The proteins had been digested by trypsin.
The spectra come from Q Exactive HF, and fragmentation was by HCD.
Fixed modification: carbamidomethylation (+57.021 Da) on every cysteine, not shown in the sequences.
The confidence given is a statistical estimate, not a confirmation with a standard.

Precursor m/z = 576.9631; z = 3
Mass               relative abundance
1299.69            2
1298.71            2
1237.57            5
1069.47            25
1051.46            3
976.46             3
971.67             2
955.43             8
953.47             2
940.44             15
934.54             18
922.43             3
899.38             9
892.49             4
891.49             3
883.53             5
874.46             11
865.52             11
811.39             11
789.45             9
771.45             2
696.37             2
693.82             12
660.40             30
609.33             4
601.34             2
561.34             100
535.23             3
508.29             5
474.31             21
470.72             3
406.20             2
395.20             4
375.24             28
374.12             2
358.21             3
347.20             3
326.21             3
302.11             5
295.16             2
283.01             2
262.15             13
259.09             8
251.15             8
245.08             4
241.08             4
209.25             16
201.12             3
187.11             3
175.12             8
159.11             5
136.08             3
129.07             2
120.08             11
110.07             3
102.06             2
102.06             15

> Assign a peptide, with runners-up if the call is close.
VGHTLTSDEEVSVLSR
Est. probability: 0.99

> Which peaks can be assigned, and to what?
  561.34 y5
  660.40 y6
  375.24 y3
  1069.47 b10
  474.31 y4
  102.06 immonium E
  940.44 b9
  262.15 y2
  811.39 b8
  789.45 y7
  175.12 y1
  259.09 internal EE
  159.11 internal VS-CO
  508.29 b5
  1237.57 b12-H2O
  395.20 b4
  245.08 internal DE
  609.33 b6
  241.08 internal EE-H2O
  187.11 internal VS
  535.23 b10 2+
  1051.46 b10-H2O
  110.07 immonium H
  470.72 b9 2+
  358.21 y3-NH3
  922.43 b9-H2O
  201.12 internal LS
  771.45 y7-H2O
  374.12 internal DEE
  406.20 b8 2+
  696.37 b7

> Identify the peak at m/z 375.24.
m/z: 375.24 | Ion: y3 | Description: the last 3 residues (LSR), charge 1+

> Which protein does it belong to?
Aspartyl-tRNA amidotransferase (BSQ49_06545, A0A3Q8C9J4, Liquorilactobacillus hordei), residues 40 to 55.